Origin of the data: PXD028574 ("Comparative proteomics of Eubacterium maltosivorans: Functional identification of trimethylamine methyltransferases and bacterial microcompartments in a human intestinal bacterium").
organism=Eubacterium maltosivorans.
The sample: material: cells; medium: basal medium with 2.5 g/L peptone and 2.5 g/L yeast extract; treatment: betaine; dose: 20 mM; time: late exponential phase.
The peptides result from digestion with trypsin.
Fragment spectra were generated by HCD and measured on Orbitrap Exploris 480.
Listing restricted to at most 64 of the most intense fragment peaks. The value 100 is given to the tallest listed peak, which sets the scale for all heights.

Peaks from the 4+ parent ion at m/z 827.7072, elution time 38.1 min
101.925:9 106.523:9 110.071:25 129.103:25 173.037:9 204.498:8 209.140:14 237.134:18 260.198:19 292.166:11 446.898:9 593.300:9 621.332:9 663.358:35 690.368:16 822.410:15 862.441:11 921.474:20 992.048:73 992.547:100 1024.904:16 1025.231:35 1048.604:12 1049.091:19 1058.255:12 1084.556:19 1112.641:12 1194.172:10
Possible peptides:
- HVENITQVYKLPAVVAINRFPLDTEAELK [0.90]
Modifications: none
Formula: C151H243N39O44
Precursor mass error: +0.6 ppm
Explained intensity: 75%
Cleavages seen: 9 of 28
Protein match: Formate--tetrahydrofolate ligase (fhs, A0A4P9C900)
Position in protein: 365-393
Order taken from the database: H1-V2, E3-I5, T6-Q7, P12-D23, T24-E27, L28-K29
Peak identities: 110.071 -> imm. H, 129.103 -> y1-H2O, 209.140 -> a2, 237.134 -> b2, 260.198 -> y2, 292.166 -> int. YK, 593.300 -> b5, 663.358 -> b11(2+), 690.368 -> y6, 822.410 -> b7, 921.474 -> b8, 992.048 -> y18(2+), 992.547 -> y18(2+) M+1, 1048.604 -> y19(2+), 1084.556 -> b9, 1112.641 -> y20(2+), 1194.172 -> y21(2+)